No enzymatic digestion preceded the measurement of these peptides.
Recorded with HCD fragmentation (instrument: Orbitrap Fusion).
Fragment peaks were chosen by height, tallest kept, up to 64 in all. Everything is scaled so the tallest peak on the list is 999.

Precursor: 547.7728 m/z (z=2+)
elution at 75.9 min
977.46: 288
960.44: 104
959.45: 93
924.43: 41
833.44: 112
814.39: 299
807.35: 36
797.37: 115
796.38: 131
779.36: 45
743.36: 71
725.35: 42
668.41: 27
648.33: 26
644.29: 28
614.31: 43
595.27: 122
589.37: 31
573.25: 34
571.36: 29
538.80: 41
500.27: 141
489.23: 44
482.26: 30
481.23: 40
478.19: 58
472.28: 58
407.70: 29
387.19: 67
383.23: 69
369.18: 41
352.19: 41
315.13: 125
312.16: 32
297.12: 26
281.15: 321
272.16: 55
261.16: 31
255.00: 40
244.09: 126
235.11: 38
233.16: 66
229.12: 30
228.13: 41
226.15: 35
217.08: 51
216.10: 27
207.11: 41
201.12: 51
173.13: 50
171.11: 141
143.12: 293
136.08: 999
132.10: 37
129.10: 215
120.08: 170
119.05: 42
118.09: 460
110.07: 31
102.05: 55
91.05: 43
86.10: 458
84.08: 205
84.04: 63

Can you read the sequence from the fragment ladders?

For precursor m/z 547.7728 and charge 2+: neutral mass 1093.531 Da.

y series, read from the C-terminus, starting from water plus a proton (19.018):
y1 118.09: +99.07 = V
y2 281.15: +163.06 = Y
y3 352.19: +71.04 = A
y4 481.23: +129.04 = E
y5 595.27: +114.04 = N
y ion 924.43: +329.16 = a stretch that the mass alone does not identify
Step from the last y ion to MH+: 170.11 = possibly A + V, or G + L/I

Start at 1.007 (a proton) and follow the b series from the N-terminus:
b2 171.11: +170.10 = possibly A + V, or G + L/I
b3 272.16: +101.05 = T
b4 387.19: +115.03 = D
b5 500.27: +113.08 = L/I
b6 614.31: +114.04 = N
b7 743.36: +129.05 = E
b8 814.39: +71.03 = A
b9 977.46: +163.07 = Y
What is left from the last b ion to MH+ less water: 99.07 = V

What the steps support is <170.10>TDLNEAYV; they leave the rest open. L = Leu or Ile.

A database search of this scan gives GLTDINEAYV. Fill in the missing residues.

Gap 170.10 -> GL (170.106)
Calculated mass 1093.529 Da; observed 1093.531 Da.

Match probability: 0.99
Assigned peaks: 84.04 imm. E-H2O; 86.10 imm. L/I; 102.05 imm. E; 118.09 y1; 136.08 imm. Y; 143.12 a2; 171.11 b2; 201.12 int(DI-CO); 207.11 int(AY-CO); 216.10 int(NE-CO); 217.08 int(TD); 228.13 int(IN); 229.12 int(DI); 235.11 int(AY); 244.09 int(NE); 272.16 b3; 281.15 y2; 297.12 int(NEA-H2O); 315.13 int(NEA); 352.19 y3; 369.18 b4-H2O; 387.19 b4; 472.28 a5; 478.19 int(NEAY); 481.23 y4; 482.26 b5-H2O; 500.27 b5; 595.27 y5; 614.31 b6; 725.35 b7-H2O; 743.36 b7; 796.38 b8-H2O; 797.37 b8-NH3; 814.39 b8; 924.43 y8; 959.45 b9-H2O; 960.44 b9-NH3; 977.46 b9